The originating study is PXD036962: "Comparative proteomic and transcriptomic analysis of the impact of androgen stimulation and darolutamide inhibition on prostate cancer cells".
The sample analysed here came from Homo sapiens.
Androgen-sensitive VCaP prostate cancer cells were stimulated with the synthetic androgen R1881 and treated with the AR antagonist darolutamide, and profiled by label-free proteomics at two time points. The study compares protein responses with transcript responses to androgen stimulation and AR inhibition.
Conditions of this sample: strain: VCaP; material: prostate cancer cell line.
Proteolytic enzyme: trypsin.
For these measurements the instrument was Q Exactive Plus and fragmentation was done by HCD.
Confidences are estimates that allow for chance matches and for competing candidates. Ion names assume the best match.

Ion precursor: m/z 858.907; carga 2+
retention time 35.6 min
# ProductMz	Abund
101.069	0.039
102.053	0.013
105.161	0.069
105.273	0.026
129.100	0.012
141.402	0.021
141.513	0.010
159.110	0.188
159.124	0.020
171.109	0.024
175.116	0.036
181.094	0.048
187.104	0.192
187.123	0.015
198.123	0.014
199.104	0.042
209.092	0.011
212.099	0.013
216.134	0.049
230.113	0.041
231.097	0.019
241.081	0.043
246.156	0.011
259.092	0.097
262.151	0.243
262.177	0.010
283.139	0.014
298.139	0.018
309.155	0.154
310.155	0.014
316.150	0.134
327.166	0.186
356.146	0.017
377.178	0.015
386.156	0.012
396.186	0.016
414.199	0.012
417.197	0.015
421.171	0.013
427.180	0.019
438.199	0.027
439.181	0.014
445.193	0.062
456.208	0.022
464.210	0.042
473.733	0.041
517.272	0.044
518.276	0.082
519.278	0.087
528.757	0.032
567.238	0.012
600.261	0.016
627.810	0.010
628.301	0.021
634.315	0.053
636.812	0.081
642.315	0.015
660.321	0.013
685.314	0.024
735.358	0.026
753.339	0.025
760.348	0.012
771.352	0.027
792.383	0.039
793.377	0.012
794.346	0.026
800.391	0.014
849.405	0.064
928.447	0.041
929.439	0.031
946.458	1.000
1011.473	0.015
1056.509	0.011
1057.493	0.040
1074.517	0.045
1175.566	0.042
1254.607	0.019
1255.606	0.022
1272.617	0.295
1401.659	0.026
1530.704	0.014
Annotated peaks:
946.458  y10
1272.617  y13
262.151  y2
327.166  int PTQ
309.155  int PTQ-H2O
316.150  b3
259.092  int EE
636.812  y13 2+
849.405  y9
445.193  b4
634.315  y6
1074.517  y11
241.081  int EE-H2O
464.210  y4
1175.566  y12
928.447  y10-H2O
473.733  y10 2+
230.113  int TQ
1057.493  y11-NH3
792.383  y8
528.757  y11-H2O 2+
929.439  y10-NH3
771.352  b7
1401.659  y14
735.358  y7
753.339  b7-H2O
1255.606  y13-H2O isotope
456.208  int EPTQ
628.301  y13-NH3 2+
1254.607  y13-H2O
231.097  int EE-CO
427.180  b4-H2O
298.139  b3-H2O
356.146  int EEP
417.197  a4
377.178  y3
283.139  int QPG
1530.704  y15
1056.509  y11-H2O
627.810  y13-H2O 2+
Putative peptide: SVEEPTQPGGTGLSDSR (confident, 99%)
Modified residues: none
Calculated monoisotopic mass: 1715.7962 Da
Species: Homo sapiens
Measured neutral mass: 1715.799 Da
Order not fixed by the main ion series: S1-V2, G12-L13, S16-R17